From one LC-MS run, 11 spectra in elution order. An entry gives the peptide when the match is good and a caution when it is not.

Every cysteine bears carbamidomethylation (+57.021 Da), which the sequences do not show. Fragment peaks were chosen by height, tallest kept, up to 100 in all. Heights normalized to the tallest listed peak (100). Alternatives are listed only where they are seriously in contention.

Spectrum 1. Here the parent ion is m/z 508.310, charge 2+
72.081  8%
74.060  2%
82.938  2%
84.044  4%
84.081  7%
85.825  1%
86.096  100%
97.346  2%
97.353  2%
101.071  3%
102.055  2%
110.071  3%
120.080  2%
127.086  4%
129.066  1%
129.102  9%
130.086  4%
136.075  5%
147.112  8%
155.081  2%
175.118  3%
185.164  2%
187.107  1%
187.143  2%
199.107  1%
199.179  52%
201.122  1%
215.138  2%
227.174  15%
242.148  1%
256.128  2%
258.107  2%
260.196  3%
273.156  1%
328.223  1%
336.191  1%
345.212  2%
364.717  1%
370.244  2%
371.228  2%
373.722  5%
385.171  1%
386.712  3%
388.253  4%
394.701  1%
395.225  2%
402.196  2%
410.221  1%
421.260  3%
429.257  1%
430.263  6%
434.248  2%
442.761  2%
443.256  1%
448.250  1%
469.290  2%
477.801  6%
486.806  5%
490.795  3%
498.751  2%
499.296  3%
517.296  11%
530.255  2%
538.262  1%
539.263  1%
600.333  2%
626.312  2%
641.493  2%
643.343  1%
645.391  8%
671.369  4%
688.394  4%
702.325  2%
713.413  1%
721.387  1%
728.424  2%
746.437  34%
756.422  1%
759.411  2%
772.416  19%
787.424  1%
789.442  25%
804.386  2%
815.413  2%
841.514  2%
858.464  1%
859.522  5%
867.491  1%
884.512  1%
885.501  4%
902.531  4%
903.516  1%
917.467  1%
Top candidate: LLTK(+43.01)EQLK
Confidence in the match: probable, 85%
Close rivals: another sequence or form (outside chance, 15%)
Bonds covered: 7 of 7; Taxon: Canis lupus; Neutral mass: 1014.605 Da
Fragment ions: 74.060: imm. T, 84.044: imm. E-18, 84.081: imm. K-17, 86.096: imm. L/I, 101.071: imm. Q, 102.055: imm. E, 129.102: y_1-18, 130.086: y_1-17, 147.112: y_1, 187.143: internal LT-28, 199.179: a_2, 215.138: internal LT, 227.174: b_2, 242.148: internal QL, 258.107: internal EQ, 260.196: y_2, 273.156: internal TK(+43.01), 328.223: b_3, 336.191: y_5-17^2, 370.244: y_3-18, 371.228: y_3-17, 386.712: y_6-17^2, 388.253: y_3, 395.225: y_6^2, 402.196: internal TK(+43.01)E, 442.761: y_7-18^2, 443.256: y_7-17^2, 517.296: y_4, 530.255: internal TK(+43.01)EQ, 671.369: y_5-17, 688.394: y_5, 728.424: a_6, 756.422: b_6, 772.416: y_6-17, 789.442: y_6, 884.512: y_7-18, 885.501: y_7-17, 902.531: y_7

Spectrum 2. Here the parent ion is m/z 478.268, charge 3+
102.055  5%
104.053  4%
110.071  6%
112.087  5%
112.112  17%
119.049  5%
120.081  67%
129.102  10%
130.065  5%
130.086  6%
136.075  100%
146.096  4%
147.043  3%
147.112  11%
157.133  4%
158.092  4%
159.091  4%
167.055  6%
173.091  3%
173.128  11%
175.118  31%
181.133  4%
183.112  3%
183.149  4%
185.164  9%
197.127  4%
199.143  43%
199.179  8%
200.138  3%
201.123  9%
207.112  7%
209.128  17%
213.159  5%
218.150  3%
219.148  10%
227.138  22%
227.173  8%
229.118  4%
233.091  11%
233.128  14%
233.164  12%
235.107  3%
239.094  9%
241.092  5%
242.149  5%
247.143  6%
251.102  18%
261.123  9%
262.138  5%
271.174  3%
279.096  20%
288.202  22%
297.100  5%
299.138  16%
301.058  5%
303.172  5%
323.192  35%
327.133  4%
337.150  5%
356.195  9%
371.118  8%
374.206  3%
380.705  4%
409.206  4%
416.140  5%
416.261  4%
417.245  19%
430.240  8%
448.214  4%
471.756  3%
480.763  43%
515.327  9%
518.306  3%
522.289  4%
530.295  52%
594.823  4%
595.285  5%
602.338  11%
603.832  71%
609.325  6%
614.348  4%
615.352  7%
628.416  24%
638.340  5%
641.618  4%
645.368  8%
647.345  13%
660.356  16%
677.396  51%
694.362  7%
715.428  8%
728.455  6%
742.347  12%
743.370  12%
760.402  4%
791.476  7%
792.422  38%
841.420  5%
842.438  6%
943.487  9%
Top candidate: (+26.02)-LSFVTVDSNLRR
Confidence in the match: favoured, 80%
Close rivals: another sequence or form (outside chance, 20%)
Neutral mass: 1431.782 Da
Fragment ions: 112.087: imm. R-17, 112.112: a_1, 120.081: imm. F, 158.092: y_1-17, 173.128: internal VT-28, 175.118: y_1, 183.112: internal VT-18, 199.143: a_2, 201.123: internal VT, 207.112: internal SF-28, 209.128: b_2-18, 219.148: internal FV-28, 227.138: b_2, 235.107: internal SF, 247.143: internal FV, 323.192: y_5^2, 356.195: b_3-18, 374.206: b_3, 380.705: y_6^2, 430.240: y_7^2, 471.756: y_8-18^2, 480.763: y_8^2, 530.295: y_9^2, 594.823: y_10-18^2, 603.832: y_10^2, 638.340: y_11-18^2, 647.345: y_11^2, 743.370: y_6-17, 760.402: y_6, 842.438: y_7-17, 943.487: y_8-17

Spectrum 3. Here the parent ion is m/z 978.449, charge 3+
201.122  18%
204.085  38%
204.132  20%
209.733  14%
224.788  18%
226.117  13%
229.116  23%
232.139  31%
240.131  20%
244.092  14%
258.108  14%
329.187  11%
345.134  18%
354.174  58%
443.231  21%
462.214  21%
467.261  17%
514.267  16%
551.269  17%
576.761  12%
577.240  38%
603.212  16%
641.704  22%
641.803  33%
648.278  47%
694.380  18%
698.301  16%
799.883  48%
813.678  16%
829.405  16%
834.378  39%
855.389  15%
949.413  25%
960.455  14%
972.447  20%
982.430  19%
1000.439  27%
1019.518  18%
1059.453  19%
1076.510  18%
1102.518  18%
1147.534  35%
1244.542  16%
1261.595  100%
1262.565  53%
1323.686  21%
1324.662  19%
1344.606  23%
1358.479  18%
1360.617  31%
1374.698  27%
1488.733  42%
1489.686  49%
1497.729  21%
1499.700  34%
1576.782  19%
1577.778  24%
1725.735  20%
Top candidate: QEEESLGQVTDQVEVNAQNSVADEEGK picked at isotope +1
Confidence in the match: probable, 90%
Close rivals: none close
Bonds covered: 12 of 26; Neutral mass: 2932.325 Da (M+1 peak)
Fragment ions: 204.132: y_2, 258.108: b_2, 462.214: y_4, 577.240: y_5, 603.212: b_5, 648.278: y_6, 698.301: b_6-18, 834.378: y_8, 972.447: prec-17^3, 982.430: b_9-18, 1000.439: b_9, 1059.453: y_10-17, 1147.534: y_11, 1244.542: y_12-17, 1344.606: b_12, 1360.617: y_13, 1489.686: y_14

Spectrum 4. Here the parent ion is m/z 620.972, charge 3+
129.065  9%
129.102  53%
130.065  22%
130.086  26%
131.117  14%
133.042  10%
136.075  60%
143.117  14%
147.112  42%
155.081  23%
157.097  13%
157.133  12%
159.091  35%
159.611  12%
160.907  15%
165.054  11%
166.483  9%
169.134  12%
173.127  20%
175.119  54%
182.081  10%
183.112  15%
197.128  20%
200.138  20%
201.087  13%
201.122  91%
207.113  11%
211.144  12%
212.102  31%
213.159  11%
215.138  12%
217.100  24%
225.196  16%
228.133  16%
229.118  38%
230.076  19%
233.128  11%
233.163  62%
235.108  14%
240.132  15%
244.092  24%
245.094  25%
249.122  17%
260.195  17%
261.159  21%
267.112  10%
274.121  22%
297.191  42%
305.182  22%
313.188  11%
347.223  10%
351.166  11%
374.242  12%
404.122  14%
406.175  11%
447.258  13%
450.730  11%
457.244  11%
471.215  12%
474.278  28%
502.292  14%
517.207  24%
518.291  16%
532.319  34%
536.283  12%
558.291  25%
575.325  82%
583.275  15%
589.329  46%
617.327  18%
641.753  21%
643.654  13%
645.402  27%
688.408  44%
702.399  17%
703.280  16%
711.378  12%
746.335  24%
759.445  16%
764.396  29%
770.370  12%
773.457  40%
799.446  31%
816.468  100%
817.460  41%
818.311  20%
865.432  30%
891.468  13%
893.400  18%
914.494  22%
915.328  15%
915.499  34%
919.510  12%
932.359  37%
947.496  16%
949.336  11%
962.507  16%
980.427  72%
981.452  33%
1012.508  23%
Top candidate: ICDQWDNLGALTQK(+43.01)R
Confidence in the match: probable, 90%
Close rivals: none close
Bonds covered: 12 of 14; Taxon: Canis lupus; Neutral mass: 1859.894 Da
Fragment ions: 133.042: imm. C(cam), 159.091: imm. W, 175.119: y_1, 274.121: b_2, 404.122: internal CDQ, 474.278: y_3, 517.207: b_4, 575.325: y_4, 583.275: y_14^3, 688.408: y_5, 703.280: b_5, 759.445: y_6, 799.446: y_7-17, 816.468: y_7, 818.311: b_6, 915.328: b_7-17, 932.359: b_7

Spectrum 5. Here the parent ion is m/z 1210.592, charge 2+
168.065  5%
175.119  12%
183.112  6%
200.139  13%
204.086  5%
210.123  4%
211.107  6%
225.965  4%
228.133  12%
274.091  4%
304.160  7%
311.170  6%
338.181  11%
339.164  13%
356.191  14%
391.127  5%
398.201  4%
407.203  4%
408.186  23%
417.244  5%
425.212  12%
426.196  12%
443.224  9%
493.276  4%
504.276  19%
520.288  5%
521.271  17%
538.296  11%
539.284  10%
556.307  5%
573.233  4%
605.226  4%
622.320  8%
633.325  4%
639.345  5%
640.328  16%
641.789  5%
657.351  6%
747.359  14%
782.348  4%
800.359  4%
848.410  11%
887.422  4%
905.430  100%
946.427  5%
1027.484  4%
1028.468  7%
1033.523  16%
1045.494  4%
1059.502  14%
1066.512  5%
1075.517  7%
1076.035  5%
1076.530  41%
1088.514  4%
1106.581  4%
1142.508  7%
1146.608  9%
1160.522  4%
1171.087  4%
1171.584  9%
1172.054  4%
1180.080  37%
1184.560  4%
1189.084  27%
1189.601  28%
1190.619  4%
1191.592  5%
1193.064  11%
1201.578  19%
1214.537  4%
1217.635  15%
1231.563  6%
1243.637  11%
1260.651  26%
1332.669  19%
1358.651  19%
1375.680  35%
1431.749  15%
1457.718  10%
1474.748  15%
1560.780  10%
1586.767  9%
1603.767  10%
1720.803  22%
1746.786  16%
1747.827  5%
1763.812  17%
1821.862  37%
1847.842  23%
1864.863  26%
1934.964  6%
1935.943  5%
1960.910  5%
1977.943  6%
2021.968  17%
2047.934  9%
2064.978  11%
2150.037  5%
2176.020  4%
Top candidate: QVQSLTCEVDALK(+43.01)GTNESLER
Confidence in the match: probable, 90%
Close rivals: none close
Bonds covered: 17 of 20; Neutral mass: 2419.169 Da
Fragment ions: 175.119: y_1, 200.139: a_2, 210.123: b_2-18, 211.107: b_2-17, 228.133: b_2, 304.160: y_2, 338.181: b_3-18, 339.164: b_3-17, 356.191: b_3, 391.127: internal TCE, 417.244: y_3, 425.212: b_4-18, 426.196: b_4-17, 443.224: b_4, 504.276: y_4, 538.296: b_5-18, 539.284: b_5-17, 556.307: b_5, 622.320: y_11-17^2, 639.345: b_6-18, 640.328: b_6-17, 657.351: b_6, 747.359: y_6, 800.359: b_7-17, 848.410: y_7, 887.422: y_8-18, 905.430: y_8, 946.427: b_8, 1027.484: b_9-18, 1028.468: b_9-17, 1045.494: b_9, 1059.502: y_9-17, 1076.530: y_9, 1088.514: y_19-17^2, 1142.508: b_10-18, 1160.522: b_10, 1201.578: prec-18^2, 1214.537: b_11-17, 1231.563: b_11, 1260.651: y_11, 1358.651: y_12-17, 1375.680: y_12, 1457.718: y_13-17, 1474.748: y_13, 1586.767: y_14-17, 1746.786: y_15-17, 1763.812: y_15, 1847.842: y_16-17, 1864.863: y_16, 1960.910: y_17-17, 1977.943: y_17, 2064.978: y_18, 2176.020: y_19-17

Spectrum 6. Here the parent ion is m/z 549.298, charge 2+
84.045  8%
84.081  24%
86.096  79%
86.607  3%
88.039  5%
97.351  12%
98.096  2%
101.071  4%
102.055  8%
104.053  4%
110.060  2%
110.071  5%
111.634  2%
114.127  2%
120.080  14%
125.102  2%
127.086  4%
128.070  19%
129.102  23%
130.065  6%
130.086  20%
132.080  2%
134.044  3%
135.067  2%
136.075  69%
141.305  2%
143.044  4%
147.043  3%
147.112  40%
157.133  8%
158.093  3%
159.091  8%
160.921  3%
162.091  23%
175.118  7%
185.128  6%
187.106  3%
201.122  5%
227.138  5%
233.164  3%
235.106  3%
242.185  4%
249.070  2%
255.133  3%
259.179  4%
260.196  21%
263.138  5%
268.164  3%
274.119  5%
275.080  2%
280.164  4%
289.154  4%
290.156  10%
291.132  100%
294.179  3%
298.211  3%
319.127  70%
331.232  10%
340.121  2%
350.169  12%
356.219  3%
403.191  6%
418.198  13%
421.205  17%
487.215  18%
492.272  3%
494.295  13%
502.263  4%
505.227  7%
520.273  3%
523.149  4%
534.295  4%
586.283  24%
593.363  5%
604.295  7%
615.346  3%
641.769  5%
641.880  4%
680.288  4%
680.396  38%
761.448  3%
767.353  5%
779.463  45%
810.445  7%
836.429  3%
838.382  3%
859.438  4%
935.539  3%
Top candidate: (+26.02)-YEVSVYALK
Confidence in the match: probable, 90%
Close rivals: none close
Bonds covered: 7 of 8; Neutral mass: 1096.581 Da
Fragment ions: 84.045: imm. E-18, 84.081: imm. K-17, 86.096: imm. L/I, 102.055: imm. E, 129.102: y_1-18, 130.086: y_1-17, 136.075: imm. Y, 147.112: y_1, 157.133: internal AL-28, 162.091: a_1, 185.128: internal AL, 187.106: internal VS, 235.106: internal YA, 242.185: y_2-18, 260.196: y_2, 263.138: internal VY, 291.132: a_2, 319.127: b_2, 331.232: y_3, 350.169: internal SVY, 418.198: b_3, 421.205: internal SVYA, 487.215: b_4-18, 494.295: y_4, 505.227: b_4, 586.283: b_5-18, 593.363: y_5, 604.295: b_5, 680.396: y_6, 761.448: y_7-18, 767.353: b_6, 779.463: y_7

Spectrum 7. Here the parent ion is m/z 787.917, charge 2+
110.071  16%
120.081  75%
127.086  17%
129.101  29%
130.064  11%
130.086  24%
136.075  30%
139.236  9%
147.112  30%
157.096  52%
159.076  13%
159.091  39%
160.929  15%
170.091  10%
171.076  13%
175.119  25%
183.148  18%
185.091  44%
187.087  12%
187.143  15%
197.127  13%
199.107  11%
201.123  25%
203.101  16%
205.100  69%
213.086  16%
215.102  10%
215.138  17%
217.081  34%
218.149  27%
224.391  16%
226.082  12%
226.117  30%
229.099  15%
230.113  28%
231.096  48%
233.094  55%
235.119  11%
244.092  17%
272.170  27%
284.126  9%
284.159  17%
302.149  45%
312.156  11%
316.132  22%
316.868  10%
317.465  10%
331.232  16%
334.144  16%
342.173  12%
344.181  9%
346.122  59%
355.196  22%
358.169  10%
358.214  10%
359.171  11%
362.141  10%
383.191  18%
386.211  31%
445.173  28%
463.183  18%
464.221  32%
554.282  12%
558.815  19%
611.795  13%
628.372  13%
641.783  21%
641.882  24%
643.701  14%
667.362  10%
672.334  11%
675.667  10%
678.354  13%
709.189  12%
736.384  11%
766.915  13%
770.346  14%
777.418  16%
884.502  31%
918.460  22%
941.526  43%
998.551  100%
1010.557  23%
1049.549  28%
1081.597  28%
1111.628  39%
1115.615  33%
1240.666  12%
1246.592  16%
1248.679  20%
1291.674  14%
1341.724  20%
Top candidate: TMTELGGPVEDLIAK picked at isotope +1
Confidence in the match: probable, 90%
Close rivals: none close
Bonds covered: 9 of 14; Neutral mass: 1573.819 Da (M+1 peak)
Fragment ions: 129.101: y_1-18, 130.086: y_1-17, 147.112: y_1, 201.123: y_2-17, 205.100: a_2, 218.149: y_2, 233.094: b_2, 316.132: b_3-18, 331.232: y_3, 334.144: b_3, 344.181: internal TEL, 383.191: internal GPVE, 445.173: b_4-18, 463.183: b_4, 554.282: internal PVEDL, 667.362: internal PVEDLI, 884.502: y_8, 941.526: y_9, 998.551: y_10, 1111.628: y_11, 1240.666: y_12, 1341.724: y_13

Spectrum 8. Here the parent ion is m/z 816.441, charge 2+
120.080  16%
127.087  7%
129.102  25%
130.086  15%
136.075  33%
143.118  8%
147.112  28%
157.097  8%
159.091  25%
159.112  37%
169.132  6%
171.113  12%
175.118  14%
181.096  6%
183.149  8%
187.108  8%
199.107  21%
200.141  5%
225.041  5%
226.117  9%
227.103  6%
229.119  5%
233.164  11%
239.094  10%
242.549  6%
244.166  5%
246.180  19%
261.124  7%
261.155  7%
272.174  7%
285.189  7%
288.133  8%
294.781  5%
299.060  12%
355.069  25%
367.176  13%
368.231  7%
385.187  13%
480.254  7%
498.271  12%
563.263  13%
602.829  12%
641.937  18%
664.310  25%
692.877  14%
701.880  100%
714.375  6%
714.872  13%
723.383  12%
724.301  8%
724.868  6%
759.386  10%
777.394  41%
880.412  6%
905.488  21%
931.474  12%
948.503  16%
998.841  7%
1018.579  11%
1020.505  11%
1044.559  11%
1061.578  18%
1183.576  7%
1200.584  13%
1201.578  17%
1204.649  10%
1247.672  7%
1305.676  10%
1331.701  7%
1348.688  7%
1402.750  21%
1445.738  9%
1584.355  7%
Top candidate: (+43.01)-SVPTWLKLTSDDVK
Confidence in the match: favoured, 70%
Close rivals: SVPTWLK(+43.01)LTSDDVK (outside chance, 20%); another sequence or form (outside chance, 10%)
Neutral mass: 1630.867 Da
Fragment ions, taking the likeliest candidate: 129.102: y_1-18, 130.086: y_1-17, 147.112: y_1, 159.091: imm. W, 246.180: y_2, 367.176: internal PTW-18, 385.187: internal PTW, 498.271: internal PTWL, 563.263: y_5, 602.829: y_10^2, 664.310: y_6, 692.877: y_12-18^2, 701.880: y_12^2, 759.386: y_7-18, 777.394: y_7, 905.488: y_8, 1018.579: y_9, 1204.649: y_10, 1402.750: y_12

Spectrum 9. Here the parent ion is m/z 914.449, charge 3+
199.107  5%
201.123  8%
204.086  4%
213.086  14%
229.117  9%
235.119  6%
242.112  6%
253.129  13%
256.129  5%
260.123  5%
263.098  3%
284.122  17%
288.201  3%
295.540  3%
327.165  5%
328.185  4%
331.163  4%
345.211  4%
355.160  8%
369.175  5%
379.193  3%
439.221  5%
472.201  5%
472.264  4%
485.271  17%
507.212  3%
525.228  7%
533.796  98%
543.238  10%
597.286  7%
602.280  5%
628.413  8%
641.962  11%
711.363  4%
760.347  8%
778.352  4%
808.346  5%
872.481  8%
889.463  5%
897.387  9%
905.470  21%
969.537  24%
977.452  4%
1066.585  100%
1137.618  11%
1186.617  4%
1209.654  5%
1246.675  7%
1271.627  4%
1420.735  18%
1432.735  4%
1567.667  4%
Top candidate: EVLDYSAPTTN(+0.98)GAPDAAPPEDINLIR picked at isotope +1
Confidence in the match: probable, 90%
Close rivals: none close
Bonds covered: 9 of 25; Taxon: Canis lupus; Neutral mass: 2740.325 Da (M+1 peak)
Fragment ions: 199.107: internal PT, 201.123: a_2, 213.086: internal PD, 229.117: b_2, 256.129: internal SAP, 284.122: internal APD, 288.201: y_2, 328.185: internal VLD, 355.160: internal APDA, 439.221: b_4-18, 472.201: internal EDIN, 485.271: y_8^2, 533.796: y_9^2, 543.238: internal PTTN(+0.98)GA, 602.280: b_5-18, 628.413: y_5, 760.347: b_7-18, 778.352: b_7, 872.481: y_7, 969.537: y_8, 1066.585: y_9, 1137.618: y_10, 1420.735: y_13

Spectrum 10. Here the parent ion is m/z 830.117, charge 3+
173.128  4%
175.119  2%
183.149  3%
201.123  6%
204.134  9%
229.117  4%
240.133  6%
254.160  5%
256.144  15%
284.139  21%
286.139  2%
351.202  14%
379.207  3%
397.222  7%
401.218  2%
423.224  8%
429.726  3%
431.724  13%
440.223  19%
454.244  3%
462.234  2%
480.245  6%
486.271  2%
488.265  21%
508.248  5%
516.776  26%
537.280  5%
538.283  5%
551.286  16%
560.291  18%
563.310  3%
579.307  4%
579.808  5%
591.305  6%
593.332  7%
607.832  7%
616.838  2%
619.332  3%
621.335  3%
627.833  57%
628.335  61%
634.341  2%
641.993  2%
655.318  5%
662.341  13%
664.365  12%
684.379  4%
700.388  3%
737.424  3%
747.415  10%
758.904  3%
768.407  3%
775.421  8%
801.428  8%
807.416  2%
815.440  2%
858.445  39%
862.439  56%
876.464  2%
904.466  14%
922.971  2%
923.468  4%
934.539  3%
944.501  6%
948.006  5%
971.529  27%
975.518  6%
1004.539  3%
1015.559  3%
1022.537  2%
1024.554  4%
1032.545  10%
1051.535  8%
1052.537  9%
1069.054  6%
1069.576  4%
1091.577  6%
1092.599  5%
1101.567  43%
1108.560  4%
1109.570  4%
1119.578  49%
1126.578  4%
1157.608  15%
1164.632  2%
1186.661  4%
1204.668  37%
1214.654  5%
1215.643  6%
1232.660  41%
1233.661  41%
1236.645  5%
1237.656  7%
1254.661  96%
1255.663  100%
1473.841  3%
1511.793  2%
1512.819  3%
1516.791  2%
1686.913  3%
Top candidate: RPGEPPLDLGSIPWLGHALEFGK picked at isotope +2
Confidence in the match: secure, 99%
Close rivals: none close
Bonds covered: 18 of 22; Taxon: Canis lupus; Neutral mass: 2487.329 Da (M+2 peak)
Fragment ions: 173.128: internal SI-28, 201.123: internal SI, 204.134: y_2, 229.117: internal LD, 254.160: b_2, 256.144: internal PW-28, 284.139: internal PW, 286.139: internal DLG, 351.202: y_3, 379.207: internal LGHA, 397.222: internal IPW, 401.218: y_7^2, 423.224: internal PPLD, 429.726: y_8^2, 431.724: b_8^2, 440.223: b_4, 454.244: internal PWLG, 462.234: y_4-18, 480.245: y_4, 486.271: y_9^2, 488.265: b_9^2, 516.776: b_10^2, 537.280: b_5, 538.283: b_5 isotope, 551.286: b_11-18^2, 560.291: b_11^2, 579.307: y_10^2, 579.808: y_10^2 isotope, 591.305: internal PWLGH, 593.332: y_5, 607.832: b_12-18^2, 616.838: b_12^2, 627.833: y_11^2, 628.335: y_11^2 isotope, 662.341: internal PWLGHA, 664.365: y_6, 684.379: y_12^2, 747.415: b_7, 801.428: y_7, 858.445: y_8, 862.439: b_8, 971.529: y_9, 975.518: b_9, 1032.545: b_10, 1091.577: a_11, 1101.567: b_11-18, 1108.560: y_21-17^2, 1119.578: b_11, 1157.608: y_10, 1204.668: a_12, 1214.654: b_12-18, 1215.643: b_12-17, 1232.660: b_12, 1233.661: b_12 isotope, 1236.645: y_11-18, 1237.656: y_11-18 isotope, 1254.661: y_11, 1255.663: y_11 isotope, 1511.793: y_14

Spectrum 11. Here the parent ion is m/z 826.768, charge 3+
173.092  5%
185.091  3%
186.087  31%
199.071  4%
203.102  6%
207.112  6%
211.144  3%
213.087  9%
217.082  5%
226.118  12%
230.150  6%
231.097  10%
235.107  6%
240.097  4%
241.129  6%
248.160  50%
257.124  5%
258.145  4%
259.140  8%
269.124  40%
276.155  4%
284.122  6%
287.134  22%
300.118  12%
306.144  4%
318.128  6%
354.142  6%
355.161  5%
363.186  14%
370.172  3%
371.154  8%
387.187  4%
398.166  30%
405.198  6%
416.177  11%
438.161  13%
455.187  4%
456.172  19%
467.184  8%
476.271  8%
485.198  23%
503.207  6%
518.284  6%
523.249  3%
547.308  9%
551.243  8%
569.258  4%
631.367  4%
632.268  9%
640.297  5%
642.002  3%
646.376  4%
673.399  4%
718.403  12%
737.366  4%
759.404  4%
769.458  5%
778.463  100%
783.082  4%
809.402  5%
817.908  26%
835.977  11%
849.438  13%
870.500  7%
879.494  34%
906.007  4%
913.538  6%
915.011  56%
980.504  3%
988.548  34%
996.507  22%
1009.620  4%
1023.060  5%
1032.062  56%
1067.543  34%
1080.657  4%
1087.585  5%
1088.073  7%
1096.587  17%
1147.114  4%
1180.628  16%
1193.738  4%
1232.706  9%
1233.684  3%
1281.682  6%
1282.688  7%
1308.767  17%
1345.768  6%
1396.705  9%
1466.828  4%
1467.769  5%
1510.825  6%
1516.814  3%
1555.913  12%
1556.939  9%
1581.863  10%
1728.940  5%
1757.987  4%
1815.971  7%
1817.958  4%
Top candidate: (+43.01)-AATESFASDPILYRPVAVALDTK
Confidence in the match: probable, 85%
Close rivals: another sequence or form (outside chance, 15%)
Bonds covered: 16 of 22; Neutral mass: 2477.282 Da
Fragment ions: 173.092: y_3-18^2, 185.091: internal DP-28, 186.087: b_2, 199.071: internal ES-18, 203.102: internal TE-28, 207.112: internal SF-28, 211.144: internal PI, 213.087: internal DP, 217.082: internal ES, 230.150: y_2-18, 231.097: internal TE, 235.107: internal SF, 248.160: y_2, 259.140: a_3, 269.124: b_3-18, 287.134: b_3, 300.118: internal SDP, 306.144: internal SFA, 318.128: internal TES, 363.186: y_3, 371.154: internal ASDP, 398.166: b_4-18, 416.177: b_4, 476.271: y_4, 485.198: b_5-18, 503.207: b_5, 547.308: y_5, 632.268: b_6-18, 646.376: y_6, 673.399: y_12^2, 769.458: y_14-18^2, 778.463: y_14^2, 835.977: y_15^2, 870.500: y_16-18^2, 879.494: y_16^2, 906.007: y_17-18^2, 913.538: y_9, 915.011: y_17^2, 988.548: y_18^2, 1023.060: y_19-18^2, 1032.062: y_19^2, 1087.585: y_20-18^2, 1088.073: y_20-17^2, 1096.587: y_20^2, 1147.114: y_21^2, 1232.706: y_11, 1345.768: y_12, 1555.913: y_14, 1757.987: y_16

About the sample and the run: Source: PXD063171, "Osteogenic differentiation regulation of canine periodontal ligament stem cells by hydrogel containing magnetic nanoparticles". Organism: Canis lupus lupus. Sample details: material: periodontal ligament stem cells. The protease used was trypsin. MS instrument: Q Exactive.